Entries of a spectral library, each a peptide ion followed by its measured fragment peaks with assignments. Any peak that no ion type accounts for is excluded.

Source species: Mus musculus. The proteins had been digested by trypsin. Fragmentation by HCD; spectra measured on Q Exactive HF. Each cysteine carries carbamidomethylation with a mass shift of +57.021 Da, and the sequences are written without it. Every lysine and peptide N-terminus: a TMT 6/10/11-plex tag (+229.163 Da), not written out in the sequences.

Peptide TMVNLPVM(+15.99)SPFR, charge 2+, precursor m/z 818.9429
[
1) [120.0809,9] <F immonium>
2) [158.0924,5] <y(1)-NH3>
3) [175.1188,35] <y(1)>
4) [217.1335,17] <int PF-CO>
5) [230.1702,100] <cleaved tag>
6) [245.1287,8] <int PF>
7) [303.2228,11] <a(1)>
8) [305.1599,9] <y(2)-NH3>
9) [331.2170,49] <b(1)>
10) [402.2133,30] <y(3)-NH3>
11) [419.2396,29] <y(3)>
12) [434.2635,8] <a(2)>
13) [462.2576,42] <b(2)>
14) [506.2722,7] <y(4)>
15) [561.3265,24] <b(3)>
16) [647.3738,7] <a(4)>
17) [675.3692,58] <b(4)>
18) [760.4575,8] <a(5)>
19) [785.4291,18] <y(7)-CH4SO>
20) [786.9414,11] <parent-CH4SO++>
21) [788.4540,50] <b(5)>
22) [1012.5554,10] <y(9)-CH4SO>
23) [1111.6212,6] <y(10)-CH4SO>
24) [1242.6625,7] <y(11)-CH4SO>
25) [1243.6627,8] <y(11)-CH4SO isotope>
]
Posterior probability: 0.99

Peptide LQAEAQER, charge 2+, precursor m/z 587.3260
[
1) [158.0924,24] <y(1)-NH3>
2) [173.0920,3] <int AE-CO>
3) [175.1190,71] <y(1)>
4) [183.0765,4] <int AE-H2O>
5) [200.1029,16] <int QA>
6) [201.0872,12] <int AE>
7) [230.1703,100] <cleaved tag>
8) [258.1079,3] <int QE>
9) [304.1617,7] <y(2)>
10) [311.1351,6] <int QAE-H2O>
11) [315.2586,21] <a(1)>
12) [329.1451,10] <int QAE>
13) [343.2542,24] <b(1)>
14) [400.1831,3] <int QAEA>
15) [415.1930,3] <y(3)-NH3>
16) [432.2198,4] <y(3)>
17) [443.3173,7] <a(2)>
18) [471.3125,34] <b(2)>
19) [503.2571,29] <y(4)>
20) [514.3553,6] <a(3)>
21) [542.3499,24] <b(3)>
22) [643.3970,7] <a(4)>
23) [671.3922,37] <b(4)>
24) [703.3353,11] <y(6)>
25) [742.4299,18] <b(5)>
26) [814.3685,3] <y(7)-NH3>
27) [831.3951,16] <y(7)>
28) [870.4870,10] <b(6)>
]
Posterior probability: 0.99

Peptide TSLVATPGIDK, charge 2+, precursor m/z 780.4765
[
1) [155.0818,4] <int PG>
2) [173.1287,2] <int SL-CO>
3) [199.1079,1] <int TP>
4) [201.1238,2] <int SL>
5) [230.1706,100] <cleaved tag>
6) [268.1660,3] <int PGI>
7) [300.1923,3] <int SLV>
8) [303.2228,11] <a(1)>
9) [331.2173,18] <b(1)>
10) [376.2756,91] <y(1)>
11) [383.1923,12] <int PGID>
12) [390.2549,9] <a(2)>
13) [400.2394,9] <b(2)-H2O>
14) [418.2499,51] <b(2)>
15) [474.2763,1] <y(2)-NH3>
16) [491.3030,18] <y(2)>
17) [503.3397,27] <a(3)>
18) [513.3235,11] <b(3)-H2O>
19) [531.3347,68] <b(3)>
20) [602.4080,12] <a(4)>
21) [604.3881,5] <y(3)>
22) [630.4035,57] <b(4)>
23) [661.4100,9] <y(4)>
24) [673.4444,3] <a(5)>
25) [683.4297,1] <b(5)-H2O>
26) [701.4409,44] <b(5)>
27) [740.4492,2] <y(5)-H2O>
28) [758.4623,85] <y(5)>
29) [774.4924,8] <a(6)>
30) [784.4775,7] <b(6)-H2O>
31) [802.4880,22] <b(6)>
32) [841.4993,2] <y(6)-H2O>
33) [859.5093,13] <y(6)>
34) [912.5375,3] <y(7)-H2O>
35) [930.5476,17] <y(7)>
36) [956.5625,4] <b(8)>
37) [1029.6143,5] <y(8)>
]
Posterior probability: 0.99

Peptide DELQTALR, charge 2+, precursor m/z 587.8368
[
1) [158.0924,29] <y(1)-NH3>
2) [175.1190,100] <y(1)>
3) [212.1030,9] <int QT-H2O>
4) [230.1133,3] <int QT>
5) [230.1704,70] <cleaved tag>
6) [242.1496,3] <int LQ>
7) [271.1764,15] <y(2)-NH3>
8) [288.2029,6] <y(2)>
9) [342.2138,3] <y(3)-NH3>
10) [345.1969,34] <b(1)>
11) [359.2394,8] <y(3)>
12) [443.2613,3] <y(4)-NH3>
13) [446.2444,15] <a(2)>
14) [460.2872,7] <y(4)>
15) [474.2397,49] <b(2)>
16) [559.3289,7] <a(3)>
17) [571.3197,4] <y(5)-NH3>
18) [687.3876,9] <a(4)>
19) [701.4300,16] <y(6)>
20) [715.3828,42] <b(4)>
21) [788.4348,9] <a(5)>
22) [798.4193,18] <b(5)-H2O>
23) [812.4583,3] <y(7)-H2O>
24) [816.4299,15] <b(5)>
25) [830.4722,32] <y(7)>
26) [859.4702,8] <a(6)>
27) [869.4537,7] <b(6)-H2O>
28) [887.4657,12] <b(6)>
]
Posterior probability: 0.99

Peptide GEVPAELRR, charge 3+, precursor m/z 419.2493
[
1) [141.1022,11] <int PA-CO>
2) [158.0924,10] <y(1)-NH3>
3) [169.0970,8] <int PA>
4) [175.1190,72] <y(1)>
5) [197.1287,2] <int VP>
6) [201.0872,2] <int AE>
7) [222.6559,10] <y(3)++>
8) [230.1703,60] <cleaved tag>
9) [287.1915,18] <b(1)>
10) [298.1396,14] <int PAE>
11) [314.1931,6] <y(2)-NH3>
12) [371.2218,10] <y(6)++>
13) [388.2390,33] <a(2)>
14) [411.2234,2] <int PAEL>
15) [416.2339,100] <b(2)>
16) [427.2778,10] <y(3)-NH3>
17) [444.3041,6] <y(3)>
18) [487.3076,24] <a(3)>
19) [515.3027,57] <b(3)>
20) [556.3204,9] <y(4)-NH3>
21) [567.3248,9] <int PAELR>
22) [573.3462,2] <y(4)>
23) [612.3547,2] <b(4)>
24) [627.3565,18] <y(5)-NH3>
25) [644.3843,6] <y(5)>
26) [683.3932,6] <b(5)>
27) [724.4097,19] <y(6)-NH3>
28) [741.4358,12] <y(6)>
29) [812.4341,6] <b(6)>
]
Posterior probability: 0.99

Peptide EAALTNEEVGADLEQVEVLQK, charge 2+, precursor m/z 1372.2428
[
1) [201.1234,4] <int EV-CO>
2) [229.1183,8] <int EV>
3) [230.1702,100] <cleaved tag>
4) [240.0978,4] <int EQ-H2O>
5) [243.1337,4] <int LE>
6) [244.0927,9] <int NE>
7) [258.1082,4] <int EQ>
8) [311.1711,3] <int LTN-H2O>
9) [329.1812,4] <int LTN>
10) [331.2172,21] <a(1)>
11) [339.1660,5] <int EQV-H2O>
12) [340.1501,4] <int EEV-H2O>
13) [343.1609,5] <int VGAD>
14) [357.1765,9] <int EQV>
15) [358.1604,4] <int EEV>
16) [359.2121,49] <b(1)>
17) [371.1925,4] <int LEQ>
18) [373.1348,5] <int NEE>
19) [376.2751,48] <y(1)>
20) [402.2541,14] <a(2)>
21) [430.2495,60] <b(2)>
22) [473.2917,17] <a(3)>
23) [474.1828,4] <int TNEE>
24) [486.2193,8] <int DLEQ>
25) [486.3234,4] <y(2)-H2O>
26) [487.3074,10] <y(2)-NH3>
27) [501.2868,91] <b(3)>
28) [504.3340,37] <y(2)>
29) [586.3761,10] <a(4)>
30) [614.3708,52] <b(4)>
31) [617.4182,35] <y(3)>
32) [687.4243,5] <a(5)>
33) [697.4080,8] <b(5)-H2O>
34) [715.4184,23] <b(5)>
35) [716.4866,20] <y(4)>
36) [801.4674,4] <a(6)>
37) [811.4503,5] <b(6)-H2O>
38) [829.4615,16] <b(6)>
39) [845.5292,14] <y(5)>
40) [930.5092,7] <a(7)>
41) [944.5971,6] <y(6)>
42) [958.5038,21] <b(7)>
43) [1059.5513,6] <a(8)>
44) [1070.5220,3] <b(8)-NH3>
45) [1072.6560,4] <y(7)>
46) [1087.5465,27] <b(8)>
47) [1186.6150,11] <b(9)>
48) [1243.6378,5] <b(10)>
49) [1429.6973,7] <b(12)>
50) [1430.7000,9] <b(12) isotope>
]
Posterior probability: 0.99